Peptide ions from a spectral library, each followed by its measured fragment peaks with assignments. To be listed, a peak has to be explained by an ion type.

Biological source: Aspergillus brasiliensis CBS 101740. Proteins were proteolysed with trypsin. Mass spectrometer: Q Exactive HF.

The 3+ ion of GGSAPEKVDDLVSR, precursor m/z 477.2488
931.5082(349) y8
803.4208(569) y7
704.3527(604) y6
589.3264(472) y5
579.3106(588) y10^2
474.3055(465) y4
361.2183(411) y3
255.1091(252) b4-18
202.0826(254) b3
184.0714(596) b3-18
175.1187(999) y1
Conf.: firm, 99%

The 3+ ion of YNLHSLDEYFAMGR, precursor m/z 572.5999
1135.5095(65) b9
972.4401(210) b8
744.3477(148) y6
581.2872(620) y5
528.2548(109) b4
434.2176(614) y4
363.1795(317) y3
346.1556(62) y3-17
278.1118(74) b2
232.1388(99) y2
219.1124(96) int FA
215.1138(68) y2-17
175.1186(224) y1
136.0755(999) immonium Y
120.0808(674) immonium F
Conf.: firm, 99%